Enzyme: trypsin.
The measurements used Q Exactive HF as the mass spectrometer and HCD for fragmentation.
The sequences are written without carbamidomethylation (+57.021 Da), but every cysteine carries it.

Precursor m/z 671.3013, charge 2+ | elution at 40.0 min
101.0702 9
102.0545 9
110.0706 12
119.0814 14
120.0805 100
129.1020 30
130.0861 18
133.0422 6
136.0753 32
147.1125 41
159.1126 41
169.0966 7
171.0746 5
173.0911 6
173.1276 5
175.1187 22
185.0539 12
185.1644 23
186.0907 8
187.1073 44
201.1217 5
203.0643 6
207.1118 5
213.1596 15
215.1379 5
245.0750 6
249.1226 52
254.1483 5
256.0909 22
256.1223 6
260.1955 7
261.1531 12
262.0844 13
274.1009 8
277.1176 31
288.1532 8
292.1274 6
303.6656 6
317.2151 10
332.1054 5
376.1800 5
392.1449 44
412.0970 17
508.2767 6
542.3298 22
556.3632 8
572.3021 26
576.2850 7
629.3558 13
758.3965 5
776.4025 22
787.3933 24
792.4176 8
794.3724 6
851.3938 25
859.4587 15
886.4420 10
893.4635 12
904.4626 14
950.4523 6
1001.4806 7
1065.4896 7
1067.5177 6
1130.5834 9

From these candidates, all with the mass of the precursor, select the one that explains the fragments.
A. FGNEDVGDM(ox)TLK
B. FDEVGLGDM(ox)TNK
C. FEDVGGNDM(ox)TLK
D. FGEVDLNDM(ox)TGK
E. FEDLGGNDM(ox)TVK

Candidate C.

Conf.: high
Identified fragments:
120.0805 → F immonium
249.1226 → a2
392.1449 → b3
147.1125 → y1
277.1176 → b2
129.1020 → y1-18
851.3938 → y8
787.3933 → y8-64
130.0861 → y1-17
102.0545 → E immonium
1001.4806 → y10-64
260.1955 → y2
1065.4896 → y10
950.4523 → y9
794.3724 → y7
508.2767 → y4